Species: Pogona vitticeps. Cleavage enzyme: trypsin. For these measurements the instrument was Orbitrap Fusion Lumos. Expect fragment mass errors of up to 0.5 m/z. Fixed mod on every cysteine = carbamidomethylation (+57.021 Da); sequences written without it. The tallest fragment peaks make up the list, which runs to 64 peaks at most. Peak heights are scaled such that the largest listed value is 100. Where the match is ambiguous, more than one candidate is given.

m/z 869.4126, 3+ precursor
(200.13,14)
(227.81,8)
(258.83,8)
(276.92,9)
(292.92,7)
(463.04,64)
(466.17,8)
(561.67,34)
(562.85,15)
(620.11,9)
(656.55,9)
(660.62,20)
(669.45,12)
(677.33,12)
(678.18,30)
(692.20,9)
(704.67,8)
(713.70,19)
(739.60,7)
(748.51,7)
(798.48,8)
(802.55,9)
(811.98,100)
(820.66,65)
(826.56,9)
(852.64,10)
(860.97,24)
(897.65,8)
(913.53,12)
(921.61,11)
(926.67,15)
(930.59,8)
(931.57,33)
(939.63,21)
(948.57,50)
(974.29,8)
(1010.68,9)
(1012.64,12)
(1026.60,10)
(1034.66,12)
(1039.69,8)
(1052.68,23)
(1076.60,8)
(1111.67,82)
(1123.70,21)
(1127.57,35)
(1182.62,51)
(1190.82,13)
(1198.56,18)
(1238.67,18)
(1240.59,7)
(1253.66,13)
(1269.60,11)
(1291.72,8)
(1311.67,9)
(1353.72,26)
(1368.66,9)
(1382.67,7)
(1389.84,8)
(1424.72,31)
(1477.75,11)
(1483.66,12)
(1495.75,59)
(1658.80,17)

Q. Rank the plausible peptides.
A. ILTINHCSLADDAAYQCVVGEEK
Probability correct: 99%

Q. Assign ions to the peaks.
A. y5 561.67, y5 iso1 562.85, b11++ 620.11, y6 660.62, b12++ 677.33, b14-H2O++ 739.60, b14++ 748.51, y7-H2O 802.55, y7 820.66, b7 852.64, b8-H2O 921.61, y8-H2O 930.59, y8-NH3 931.57, b8 939.63, y8 948.57, b17++ 974.29, y18++ 1026.60, b9-H2O 1034.66, b9 1052.68, y9 1111.67, b10 1123.70, y10 1182.62, y21++ 1190.82, b11 1238.67, y11 1253.66, b12 1353.72, y12 1368.66, b13 1424.72, b14-H2O 1477.75, y13 1483.66, b14 1495.75, b15 1658.80

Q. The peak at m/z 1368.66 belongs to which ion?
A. The peak at m/z 1368.66 is assigned to y12, which represents the last 12 residues (DAAYQCVVGEEK), charge 1+.

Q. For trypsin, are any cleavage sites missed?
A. Zero.